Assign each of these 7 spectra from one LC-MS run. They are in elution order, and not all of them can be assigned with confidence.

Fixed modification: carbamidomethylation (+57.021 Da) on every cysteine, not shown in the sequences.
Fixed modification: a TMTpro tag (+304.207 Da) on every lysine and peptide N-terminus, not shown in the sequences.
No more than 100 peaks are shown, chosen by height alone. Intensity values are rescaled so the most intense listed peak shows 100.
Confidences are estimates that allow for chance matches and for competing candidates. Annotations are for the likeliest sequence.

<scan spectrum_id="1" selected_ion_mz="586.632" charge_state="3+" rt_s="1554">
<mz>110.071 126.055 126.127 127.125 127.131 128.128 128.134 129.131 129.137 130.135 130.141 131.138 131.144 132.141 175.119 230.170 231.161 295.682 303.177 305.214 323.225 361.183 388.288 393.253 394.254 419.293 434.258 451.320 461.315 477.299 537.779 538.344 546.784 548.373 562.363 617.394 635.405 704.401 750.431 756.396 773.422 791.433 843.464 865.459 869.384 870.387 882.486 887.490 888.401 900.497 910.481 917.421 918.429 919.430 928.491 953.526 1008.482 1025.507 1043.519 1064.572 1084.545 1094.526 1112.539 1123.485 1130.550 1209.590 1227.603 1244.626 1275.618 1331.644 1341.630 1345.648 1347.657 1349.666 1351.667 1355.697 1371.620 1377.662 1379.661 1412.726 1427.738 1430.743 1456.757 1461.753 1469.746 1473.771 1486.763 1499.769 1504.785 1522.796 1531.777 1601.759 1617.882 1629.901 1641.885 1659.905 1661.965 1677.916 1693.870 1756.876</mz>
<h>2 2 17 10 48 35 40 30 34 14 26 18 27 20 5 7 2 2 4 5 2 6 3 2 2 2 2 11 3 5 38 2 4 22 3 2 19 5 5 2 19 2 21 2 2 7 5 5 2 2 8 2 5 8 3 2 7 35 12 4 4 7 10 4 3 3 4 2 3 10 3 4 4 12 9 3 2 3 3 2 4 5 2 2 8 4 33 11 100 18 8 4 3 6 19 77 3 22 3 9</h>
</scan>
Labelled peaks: 451.32 = y(1) +K, 548.37 = y(2) +P, 635.41 = y(3) +S, 750.43 = y(4) +D, 887.49 = y(5) +H, 461.32 = b(1) +R, 231.16 = b(1)^2, 295.68 = b(2)^2 +E, 704.40 = b(3) +N, 1123.49 = b(6) +S[Phospho]HD, 617.39 = y(3)-H2O, 773.42 = b(4)-H3PO4, 910.48 = b(5)-H3PO4, 1025.51 = b(6)-H3PO4, 1112.54 = b(7)-H3PO4, 1209.59 = b(8)-H3PO4, 562.36 = a(2), 110.07 = immonium H, 305.21 = intact tag, 126.13 = reporter ion, 127.13 = reporter ion, 127.13 = reporter ion, 128.13 = reporter ion, 128.13 = reporter ion, 129.13 = reporter ion, 129.14 = reporter ion, 130.14 = reporter ion, 130.14 = reporter ion, 131.14 = reporter ion, 131.14 = reporter ion, 132.14 = reporter ion
First choice: RENS[Phospho]HDSPK
Assignment confidence: high, 99%
Theoretical neutral mass: 1756.8755 Da
Observed mass: 1756.874 Da

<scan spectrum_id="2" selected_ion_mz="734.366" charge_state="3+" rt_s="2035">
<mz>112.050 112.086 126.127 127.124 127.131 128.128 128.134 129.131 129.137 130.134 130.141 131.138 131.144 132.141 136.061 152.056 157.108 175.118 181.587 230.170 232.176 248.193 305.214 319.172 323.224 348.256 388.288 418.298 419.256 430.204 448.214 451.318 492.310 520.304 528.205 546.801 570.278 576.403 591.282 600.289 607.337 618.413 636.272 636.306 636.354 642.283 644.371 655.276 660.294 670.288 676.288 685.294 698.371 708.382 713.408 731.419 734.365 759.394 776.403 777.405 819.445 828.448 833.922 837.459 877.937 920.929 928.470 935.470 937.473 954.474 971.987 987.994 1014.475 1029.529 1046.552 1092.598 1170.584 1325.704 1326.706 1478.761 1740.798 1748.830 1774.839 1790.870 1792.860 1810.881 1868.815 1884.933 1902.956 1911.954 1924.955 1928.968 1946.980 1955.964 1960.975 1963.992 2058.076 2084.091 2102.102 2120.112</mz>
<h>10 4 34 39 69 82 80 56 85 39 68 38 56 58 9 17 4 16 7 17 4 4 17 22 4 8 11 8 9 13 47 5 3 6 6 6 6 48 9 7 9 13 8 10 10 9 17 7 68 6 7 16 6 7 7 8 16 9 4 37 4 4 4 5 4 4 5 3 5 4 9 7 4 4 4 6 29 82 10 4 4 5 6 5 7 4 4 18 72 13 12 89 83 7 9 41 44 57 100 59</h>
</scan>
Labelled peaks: 175.12 = y(1) +R, 319.17 = y(3) +GS, 448.21 = y(4) +E, 660.29 = y(6) +PD, 1092.60 = y(7) +K, 546.80 = y(7)^2, 419.26 = b(1) +N, 520.30 = b(2) +T, 607.34 = b(3) +S, 708.38 = b(4) +T, 157.11 = y(1)-H2O, 430.20 = y(4)-H2O, 642.28 = y(6)-H2O, 698.37 = y(10)-H3PO4^2, 777.41 = b(5)-H3PO4, 828.45 = b(10)-H3PO4^2, 492.31 = a(2), 734.37 = precursor^3, 112.09 = immonium R-NH3, 305.21 = intact tag, 126.13 = reporter ion, 127.12 = reporter ion, 127.13 = reporter ion, 128.13 = reporter ion, 128.13 = reporter ion, 129.13 = reporter ion, 129.14 = reporter ion, 130.13 = reporter ion, 130.14 = reporter ion, 131.14 = reporter ion, 131.14 = reporter ion, 132.14 = reporter ion
First choice: NTSTS[Phospho]PHKPDEGSR
Assignment confidence: high, 99%
Theoretical neutral mass: 2200.0771 Da
Observed mass: 2200.076 Da

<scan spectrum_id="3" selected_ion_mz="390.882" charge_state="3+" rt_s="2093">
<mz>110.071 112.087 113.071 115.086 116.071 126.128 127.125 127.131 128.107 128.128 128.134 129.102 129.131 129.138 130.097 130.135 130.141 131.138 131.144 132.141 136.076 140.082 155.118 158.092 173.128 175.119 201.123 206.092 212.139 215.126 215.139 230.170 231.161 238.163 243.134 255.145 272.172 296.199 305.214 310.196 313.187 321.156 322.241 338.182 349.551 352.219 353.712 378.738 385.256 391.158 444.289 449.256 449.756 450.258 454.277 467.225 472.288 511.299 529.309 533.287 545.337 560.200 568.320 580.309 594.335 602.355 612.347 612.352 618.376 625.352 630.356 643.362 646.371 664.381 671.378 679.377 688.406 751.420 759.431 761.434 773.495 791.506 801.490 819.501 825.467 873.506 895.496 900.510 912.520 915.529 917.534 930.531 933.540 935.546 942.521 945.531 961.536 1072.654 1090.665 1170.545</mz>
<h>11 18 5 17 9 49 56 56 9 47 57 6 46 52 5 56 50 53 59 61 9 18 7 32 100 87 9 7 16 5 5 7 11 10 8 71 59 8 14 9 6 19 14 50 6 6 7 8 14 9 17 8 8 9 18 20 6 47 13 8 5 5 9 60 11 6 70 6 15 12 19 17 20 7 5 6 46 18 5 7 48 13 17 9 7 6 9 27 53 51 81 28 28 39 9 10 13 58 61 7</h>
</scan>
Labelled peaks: 175.12 = y(1) +R, 272.17 = y(2) +P, 385.26 = y(3) +L, 231.16 = b(1)^2 +R, 310.20 = b(3)^2 +TG, 158.09 = y(1)-NH3, 255.15 = y(2)-NH3, 454.28 = y(4)-H3PO4, 511.30 = y(5)-H3PO4, 612.35 = y(6)-H3PO4, 545.34 = b(2)-NH3, 602.36 = b(3)-NH3, 688.41 = b(4)-H3PO4, 801.49 = b(5)-H3PO4, 112.09 = immonium R-NH3, 305.21 = intact tag, 126.13 = reporter ion, 127.13 = reporter ion, 127.13 = reporter ion, 128.13 = reporter ion, 128.13 = reporter ion, 129.13 = reporter ion, 129.14 = reporter ion, 130.14 = reporter ion, 130.14 = reporter ion, 131.14 = reporter ion, 131.14 = reporter ion, 132.14 = reporter ion
First choice: RTGS[Phospho]LPR
Assignment confidence: fairly high, 95%
Theoretical neutral mass: 1169.6243 Da
Observed mass: 1169.624 Da

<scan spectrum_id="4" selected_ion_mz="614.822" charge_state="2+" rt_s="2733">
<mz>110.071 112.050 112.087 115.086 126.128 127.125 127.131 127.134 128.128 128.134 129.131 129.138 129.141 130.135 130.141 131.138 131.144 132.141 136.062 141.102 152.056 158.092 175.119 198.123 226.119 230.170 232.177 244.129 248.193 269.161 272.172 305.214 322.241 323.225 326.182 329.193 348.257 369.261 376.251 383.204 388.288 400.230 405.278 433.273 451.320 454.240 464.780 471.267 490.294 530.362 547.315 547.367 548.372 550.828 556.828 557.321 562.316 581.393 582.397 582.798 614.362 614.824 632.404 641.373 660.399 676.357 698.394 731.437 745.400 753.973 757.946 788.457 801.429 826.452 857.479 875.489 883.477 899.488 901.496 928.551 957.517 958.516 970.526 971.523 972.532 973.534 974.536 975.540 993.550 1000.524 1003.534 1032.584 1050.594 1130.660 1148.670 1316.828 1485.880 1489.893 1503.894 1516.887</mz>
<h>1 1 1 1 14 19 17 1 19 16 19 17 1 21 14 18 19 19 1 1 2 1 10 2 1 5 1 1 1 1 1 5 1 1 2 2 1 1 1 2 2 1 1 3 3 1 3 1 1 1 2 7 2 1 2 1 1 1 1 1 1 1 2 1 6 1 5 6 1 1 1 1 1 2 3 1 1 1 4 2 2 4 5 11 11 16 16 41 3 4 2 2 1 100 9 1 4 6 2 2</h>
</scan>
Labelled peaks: 175.12 = y(1) +R, 433.27 = b(1) +Q, 490.29 = b(2) +G, 547.32 = b(3) +G, 660.40 = b(4) +L, 731.44 = b(5) +A, 788.46 = b(6) +G, 158.09 = y(1)-NH3, 400.23 = y(4)-H3PO4, 471.27 = y(5)-H3PO4, 641.37 = y(7)-H3PO4, 698.39 = y(8)-H3PO4, 857.48 = b(7)-H3PO4, 405.28 = a(1), 632.40 = a(4), 614.82 = precursor^2, 112.09 = immonium R-NH3, 305.21 = intact tag, 126.13 = reporter ion, 127.13 = reporter ion, 127.13 = reporter ion, 127.13 = reporter ion, 128.13 = reporter ion, 128.13 = reporter ion, 129.13 = reporter ion, 129.14 = reporter ion, 129.14 = reporter ion, 130.14 = reporter ion, 130.14 = reporter ion, 131.14 = reporter ion, 131.14 = reporter ion, 132.14 = reporter ion
First choice: QGGLAGS[Phospho]VR
Assignment confidence: fairly high, 90%
Theoretical neutral mass: 1227.6297 Da
Observed mass: 1227.629 Da

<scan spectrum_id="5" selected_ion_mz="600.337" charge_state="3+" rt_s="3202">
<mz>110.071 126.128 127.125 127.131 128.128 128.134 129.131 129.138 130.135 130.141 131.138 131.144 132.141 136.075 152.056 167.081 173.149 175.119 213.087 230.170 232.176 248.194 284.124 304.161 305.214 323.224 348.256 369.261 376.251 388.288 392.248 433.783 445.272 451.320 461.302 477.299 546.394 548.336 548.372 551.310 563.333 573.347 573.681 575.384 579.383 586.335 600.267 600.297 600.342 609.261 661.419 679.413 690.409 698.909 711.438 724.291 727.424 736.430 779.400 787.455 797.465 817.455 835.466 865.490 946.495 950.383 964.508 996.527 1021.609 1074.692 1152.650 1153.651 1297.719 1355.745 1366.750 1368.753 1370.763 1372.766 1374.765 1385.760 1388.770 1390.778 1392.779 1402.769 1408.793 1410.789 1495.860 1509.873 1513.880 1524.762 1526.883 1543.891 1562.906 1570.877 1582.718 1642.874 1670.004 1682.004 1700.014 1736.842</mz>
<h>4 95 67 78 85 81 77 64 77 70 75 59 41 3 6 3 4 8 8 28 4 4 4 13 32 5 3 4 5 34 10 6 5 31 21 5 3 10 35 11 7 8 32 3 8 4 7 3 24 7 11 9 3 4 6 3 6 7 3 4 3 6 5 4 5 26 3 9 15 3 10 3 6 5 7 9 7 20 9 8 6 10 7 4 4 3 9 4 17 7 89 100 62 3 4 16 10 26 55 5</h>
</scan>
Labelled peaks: 451.32 = y(1) +K, 548.37 = y(2) +P, 679.41 = y(3) +M, 369.26 = b(1)^2 +K, 433.78 = b(2)^2 +E, 477.30 = b(3)^2 +S, 835.47 = y(5)-H3PO4, 964.51 = y(6)-H3PO4, 305.21 = intact tag, 126.13 = reporter ion, 127.13 = reporter ion, 127.13 = reporter ion, 128.13 = reporter ion, 128.13 = reporter ion, 129.13 = reporter ion, 129.14 = reporter ion, 130.14 = reporter ion, 130.14 = reporter ion, 131.14 = reporter ion, 131.14 = reporter ion, 132.14 = reporter ion
First choice: KESS[Phospho]MPK
Assignment confidence: fairly high, 85%
Also possible: KES[Phospho]SMPK - very low, 5%
Theoretical neutral mass: 1797.9882 Da
Observed mass: 1797.989 Da

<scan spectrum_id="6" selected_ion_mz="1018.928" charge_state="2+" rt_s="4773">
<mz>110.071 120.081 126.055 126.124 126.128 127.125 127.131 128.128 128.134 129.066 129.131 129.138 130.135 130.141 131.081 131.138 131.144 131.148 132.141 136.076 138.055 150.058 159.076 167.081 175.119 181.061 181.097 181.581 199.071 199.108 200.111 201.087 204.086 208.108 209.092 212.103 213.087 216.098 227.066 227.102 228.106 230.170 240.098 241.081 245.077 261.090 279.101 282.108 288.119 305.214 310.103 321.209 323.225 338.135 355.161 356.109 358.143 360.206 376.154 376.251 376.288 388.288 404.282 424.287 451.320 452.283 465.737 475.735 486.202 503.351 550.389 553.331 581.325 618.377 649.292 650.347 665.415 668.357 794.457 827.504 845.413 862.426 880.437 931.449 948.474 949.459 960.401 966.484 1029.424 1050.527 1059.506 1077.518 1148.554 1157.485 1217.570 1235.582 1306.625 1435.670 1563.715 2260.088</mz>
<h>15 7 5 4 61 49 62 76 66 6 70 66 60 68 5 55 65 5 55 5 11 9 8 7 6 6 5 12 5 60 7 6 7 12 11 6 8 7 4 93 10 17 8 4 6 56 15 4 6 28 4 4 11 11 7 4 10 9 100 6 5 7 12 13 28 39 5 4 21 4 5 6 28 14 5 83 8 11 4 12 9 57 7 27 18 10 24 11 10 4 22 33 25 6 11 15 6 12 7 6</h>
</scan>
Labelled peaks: 150.06 = y(1) +M, 279.10 = y(2) +E, 376.15 = y(3) +P, 452.28 = b(1) +F, 581.33 = b(2) +E, 960.40 = b(5) +S[Phospho]PD, 261.09 = y(2)-H2O, 358.14 = y(3)-H2O, 486.20 = y(4)-H2O, 650.35 = b(3)-H3PO4, 862.43 = b(5)-H3PO4, 949.46 = b(6)-H3PO4, 1029.42 = b(6)-H2O, 1077.52 = b(7)-H3PO4, 1157.49 = b(7)-H2O, 1148.55 = b(8)-H3PO4, 1235.58 = b(9)-H3PO4, 1306.63 = b(10)-H3PO4, 1435.67 = b(11)-H3PO4, 1563.72 = b(12)-H3PO4, 424.29 = a(1), 553.33 = a(2), 131.08 = AS-CO internal, 159.08 = AS internal, 199.11 = PE-CO internal, 201.09 = AE internal, 209.09 = PE-H2O internal, 213.09 = PD internal, 216.10 = SQ internal, 227.10 = PE internal, 288.12 = SAE internal, 355.16 = EQP internal, 120.08 = immonium F, 305.21 = intact tag, 126.12 = reporter ion, 126.13 = reporter ion, 127.13 = reporter ion, 127.13 = reporter ion, 128.13 = reporter ion, 128.13 = reporter ion, 129.13 = reporter ion, 129.14 = reporter ion, 130.14 = reporter ion, 130.14 = reporter ion, 131.14 = reporter ion, 131.14 = reporter ion, 131.15 = reporter ion, 132.14 = reporter ion, 200.11 = PE-CO internal M+1, 228.11 = PE internal M+1
First choice: FES[Phospho]PDSQASAEQPEM
Assignment confidence: high, 99%
Theoretical neutral mass: 2035.8407 Da
Observed mass: 2035.841 Da

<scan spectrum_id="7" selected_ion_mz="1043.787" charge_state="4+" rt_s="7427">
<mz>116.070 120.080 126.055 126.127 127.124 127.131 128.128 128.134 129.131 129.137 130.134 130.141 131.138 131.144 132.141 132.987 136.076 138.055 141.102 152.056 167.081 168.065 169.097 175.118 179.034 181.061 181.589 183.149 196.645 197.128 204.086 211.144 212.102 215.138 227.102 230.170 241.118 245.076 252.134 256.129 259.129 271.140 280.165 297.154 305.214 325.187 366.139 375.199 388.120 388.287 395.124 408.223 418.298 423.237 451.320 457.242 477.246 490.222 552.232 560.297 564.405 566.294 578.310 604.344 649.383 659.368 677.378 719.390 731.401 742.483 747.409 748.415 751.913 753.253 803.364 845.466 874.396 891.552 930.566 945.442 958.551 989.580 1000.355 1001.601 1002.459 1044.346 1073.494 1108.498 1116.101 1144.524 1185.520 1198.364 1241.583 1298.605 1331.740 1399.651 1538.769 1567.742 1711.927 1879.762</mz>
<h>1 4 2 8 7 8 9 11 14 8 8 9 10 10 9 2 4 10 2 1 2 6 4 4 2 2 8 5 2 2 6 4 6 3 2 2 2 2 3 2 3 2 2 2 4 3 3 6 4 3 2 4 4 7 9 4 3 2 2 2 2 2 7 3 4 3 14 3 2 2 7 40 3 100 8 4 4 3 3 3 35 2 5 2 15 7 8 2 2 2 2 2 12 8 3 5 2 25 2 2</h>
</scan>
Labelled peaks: 175.12 = y(1) +R, 375.20 = y(3) +AE, 490.22 = y(4) +D, 803.36 = y(7) +GQQ, 874.40 = y(8) +A, 945.44 = y(9) +A, 1002.46 = y(10) +G, 1073.49 = y(11) +A, 1144.52 = y(12) +A, 1241.58 = y(13) +P, 1298.61 = y(14) +G, 1399.65 = y(15) +T, 1567.74 = y(17) +PA, 578.31 = b(3) +EGS, 677.38 = b(4) +V, 748.42 = b(5) +A, 845.47 = b(6) +P, 958.55 = b(7) +L, 1331.74 = b(10) +PLY, 560.30 = b(3)-H2O, 659.37 = b(4)-H2O, 649.38 = a(4), 141.10 = AP-CO internal, 169.10 = AP internal, 183.15 = PL-CO internal, 197.13 = IT-H2O internal, 211.14 = PL internal, 212.10 = PN internal, 215.14 = IT internal, 256.13 = TGP internal, 271.14 = AAGA internal, 297.15 = GPAA internal, 325.19 = LPN internal, 136.08 = immonium Y, 305.21 = intact tag, 126.13 = reporter ion, 127.12 = reporter ion, 127.13 = reporter ion, 128.13 = reporter ion, 128.13 = reporter ion, 129.13 = reporter ion, 129.14 = reporter ion, 130.13 = reporter ion, 130.14 = reporter ion, 131.14 = reporter ion, 131.14 = reporter ion, 132.14 = reporter ion
First choice: EGSVAPLPLYTS[Phospho]PSLPNITLGLPATGPAAGAAGQQDAER
Assignment confidence: medium, 65%
Also possible: EGSVAPLPLYTSPS[Phospho]LPNITLGLPATGPAAGAAGQQDAER - very low, 15%; EGSVAPLPLYTSPSLPNIT[Phospho]LGLPATGPAAGAAGQQDAER - very low, 10%; EGSVAPLPLYT[Phospho]SPSLPNITLGLPATGPAAGAAGQQDAER - very low, 5%
Observed mass: 4171.119 Da

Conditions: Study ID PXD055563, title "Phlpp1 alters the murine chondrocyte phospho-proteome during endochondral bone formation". The biological material was derived from Mus musculus. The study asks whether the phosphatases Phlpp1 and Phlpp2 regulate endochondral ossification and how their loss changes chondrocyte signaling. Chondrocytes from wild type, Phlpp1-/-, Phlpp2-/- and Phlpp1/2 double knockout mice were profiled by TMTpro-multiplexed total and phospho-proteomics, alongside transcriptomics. Conditions of this sample: material: chondrocytes; extract: phosphopeptide enriched (Fe-NTA); fraction: 04. Digested with trypsin. Note that the instrument was Orbitrap Fusion Lumos.